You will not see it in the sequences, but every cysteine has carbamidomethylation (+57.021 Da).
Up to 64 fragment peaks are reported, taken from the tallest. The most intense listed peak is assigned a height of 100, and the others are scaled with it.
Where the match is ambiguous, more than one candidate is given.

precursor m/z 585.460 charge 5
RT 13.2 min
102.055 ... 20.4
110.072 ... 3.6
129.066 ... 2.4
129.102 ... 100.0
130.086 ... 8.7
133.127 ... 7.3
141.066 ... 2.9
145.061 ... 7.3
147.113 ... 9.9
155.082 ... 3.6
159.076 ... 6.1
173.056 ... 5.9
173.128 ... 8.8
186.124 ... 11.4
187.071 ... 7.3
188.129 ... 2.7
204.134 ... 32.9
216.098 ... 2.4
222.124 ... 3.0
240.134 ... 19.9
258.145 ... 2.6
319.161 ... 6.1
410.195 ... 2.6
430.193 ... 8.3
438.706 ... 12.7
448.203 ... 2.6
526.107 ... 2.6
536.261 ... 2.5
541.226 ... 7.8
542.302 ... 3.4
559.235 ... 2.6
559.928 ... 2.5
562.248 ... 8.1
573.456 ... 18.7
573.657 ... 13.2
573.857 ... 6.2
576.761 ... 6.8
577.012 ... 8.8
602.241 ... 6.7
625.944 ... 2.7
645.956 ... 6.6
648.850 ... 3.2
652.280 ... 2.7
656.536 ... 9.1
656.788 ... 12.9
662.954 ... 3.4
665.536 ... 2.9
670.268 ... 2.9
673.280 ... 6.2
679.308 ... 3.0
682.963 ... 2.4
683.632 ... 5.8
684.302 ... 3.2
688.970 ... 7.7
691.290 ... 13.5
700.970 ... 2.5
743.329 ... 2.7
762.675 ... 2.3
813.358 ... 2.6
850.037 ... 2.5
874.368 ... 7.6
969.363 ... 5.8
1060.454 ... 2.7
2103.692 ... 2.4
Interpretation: [Carbamyl]-EKGEDEKEEEDRKETGDGKENEDGK
Match confidence: 98%
Alternative assignments: none found
Modifications: carbamylation on the N-terminus
Chemical formula: C114H183N35O55
Theoretical neutral mass: 2922.2599 Da
Matched intensity: 56%
Species: Homo sapiens
Observed mass: 2922.264 Da
Identified fragments:
102.055 ... 20.4 (imm(E))
110.072 ... 3.6 (unknown)
129.066 ... 2.4 (unknown)
129.102 ... 100.0 (y1-H2O)
130.086 ... 8.7 (y1-NH3)
133.127 ... 7.3 (unknown)
141.066 ... 2.9 (unknown)
145.061 ... 7.3 (a1)
147.113 ... 9.9 (y1)
155.082 ... 3.6 (unknown)
159.076 ... 6.1 (unknown)
173.056 ... 5.9 (b1)
173.128 ... 8.8 (unknown)
186.124 ... 11.4 (y2-H2O)
187.071 ... 7.3 (unknown)
188.129 ... 2.7 (unknown)
204.134 ... 32.9 (y2)
216.098 ... 2.4 (unknown)
222.124 ... 3.0 (unknown)
240.134 ... 19.9 (unknown)
258.145 ... 2.6 (unknown)
319.161 ... 6.1 (y3)
410.195 ... 2.6 (y7(2+))
430.193 ... 8.3 (b7(2+))
438.706 ... 12.7 (y8(2+))
448.203 ... 2.6 (y4)
526.107 ... 2.6 (unknown)
536.261 ... 2.5 (unknown)
541.226 ... 7.8 (unknown)
542.302 ... 3.4 (unknown)
559.235 ... 2.6 (b9(2+))
559.928 ... 2.5 (y15(3+))
562.248 ... 8.1 (y5)
573.456 ... 18.7 (unknown)
573.657 ... 13.2 (unknown)
573.857 ... 6.2 (unknown)
576.761 ... 6.8 (unknown)
577.012 ... 8.8 (unknown)
602.241 ... 6.7 (b5)
625.944 ... 2.7 (b15(3+))
645.956 ... 6.6 (y17(3+))
648.850 ... 3.2 (unknown)
652.280 ... 2.7 (unknown)
656.536 ... 9.1 (unknown)
656.788 ... 12.9 (unknown)
662.954 ... 3.4 (unknown)
665.536 ... 2.9 (unknown)
670.268 ... 2.9 (unknown)
673.280 ... 6.2 (y6-H2O)
679.308 ... 3.0 (unknown)
682.963 ... 2.4 (unknown)
683.632 ... 5.8 (unknown)
684.302 ... 3.2 (unknown)
688.970 ... 7.7 (y18(3+))
691.290 ... 13.5 (y6)
700.970 ... 2.5 (unknown)
743.329 ... 2.7 (unknown)
762.675 ... 2.3 (unknown)
813.358 ... 2.6 (unknown)
850.037 ... 2.5 (unknown)
874.368 ... 7.6 (unknown)
969.363 ... 5.8 (unknown)
1060.454 ... 2.7 (unknown)
2103.692 ... 2.4 (unknown)

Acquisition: Sample from Homo sapiens. Enzyme: trypsin. Dissociation method: HCD.